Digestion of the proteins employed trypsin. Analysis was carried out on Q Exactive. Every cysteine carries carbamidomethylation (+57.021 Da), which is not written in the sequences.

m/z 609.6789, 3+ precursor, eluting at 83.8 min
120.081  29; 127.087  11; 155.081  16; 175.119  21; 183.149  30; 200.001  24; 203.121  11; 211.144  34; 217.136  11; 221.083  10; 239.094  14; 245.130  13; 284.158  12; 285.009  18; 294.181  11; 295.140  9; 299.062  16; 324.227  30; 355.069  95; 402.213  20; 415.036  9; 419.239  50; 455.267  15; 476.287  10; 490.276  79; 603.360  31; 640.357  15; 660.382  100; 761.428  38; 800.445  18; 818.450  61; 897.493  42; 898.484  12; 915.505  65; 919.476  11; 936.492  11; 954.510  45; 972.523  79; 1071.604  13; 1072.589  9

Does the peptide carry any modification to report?
None.

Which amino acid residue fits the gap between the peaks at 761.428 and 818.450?
The gap comes to 57.022. The residue that fits is glycine (G), residue mass 57.021.

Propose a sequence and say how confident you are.
1) LSTPIIMVGPGTGIAPFR - very strong

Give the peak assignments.
120.081 imm F, 127.087 int(GP-CO), 155.081 int(GP), 175.119 y(1), 183.149 int(PI-CO), 211.144 int(PI), 217.136 int(IM-CO), 245.130 int(IM), 284.158 b(3)-H2O, 324.227 int(PII), 402.213 y(3)-NH3, 419.239 y(3), 455.267 int(PIIM), 490.276 y(4), 603.360 y(5), 660.382 y(6), 761.428 y(7), 800.445 y(8)-H2O, 818.450 y(8), 897.493 y(9)-H2O, 898.484 y(9)-NH3, 915.505 y(9), 954.510 y(10)-H2O, 972.523 y(10)

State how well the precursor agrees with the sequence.
theoretical_mz=609.6781; error=+1.3 ppm.